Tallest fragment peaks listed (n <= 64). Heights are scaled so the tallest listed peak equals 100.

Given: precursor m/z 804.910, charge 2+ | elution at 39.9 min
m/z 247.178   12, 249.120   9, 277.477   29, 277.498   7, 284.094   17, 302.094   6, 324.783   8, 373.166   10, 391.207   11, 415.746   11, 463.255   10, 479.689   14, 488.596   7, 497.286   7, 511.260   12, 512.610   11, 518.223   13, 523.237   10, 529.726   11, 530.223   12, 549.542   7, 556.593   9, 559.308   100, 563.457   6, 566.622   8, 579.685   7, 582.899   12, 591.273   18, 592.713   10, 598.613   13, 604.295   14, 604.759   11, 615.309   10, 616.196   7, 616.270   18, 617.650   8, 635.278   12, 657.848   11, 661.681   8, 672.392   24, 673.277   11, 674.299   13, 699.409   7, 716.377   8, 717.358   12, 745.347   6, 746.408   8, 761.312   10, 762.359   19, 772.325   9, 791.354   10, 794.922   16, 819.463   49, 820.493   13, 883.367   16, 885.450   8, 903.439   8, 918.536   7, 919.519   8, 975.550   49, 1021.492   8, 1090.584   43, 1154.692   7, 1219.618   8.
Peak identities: 559.308: y5, 819.463: y7, 975.550: y9, 1090.584: y10, 672.392: y6, 657.848: y12-H2O 2+, 673.277: b6-H2O, 249.120: a2, 1219.618: y11, 918.536: y8
Best hit: EFLEDGVFIPTDVK (high)
Mods: none
Intensity explained: 35%
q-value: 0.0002
Precursor neutral mass: 1607.805 Da
Order not shown by the fragments: E1-L3, P10-K14

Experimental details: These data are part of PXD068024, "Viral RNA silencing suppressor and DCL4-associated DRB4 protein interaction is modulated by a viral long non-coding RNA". The biological material was derived from Nicotiana benthamiana. Sample conditions: material: leaf; treatment: TurboID-EYFP-p14 (bait); extract: streptavidin enrichment of biotinylated proteins; dose: 200 µM biotin; time: 40 h post-infiltration plus 6 h biotin; method: timsTOF Pro 2, DDA. Protein cleavage by trypsin.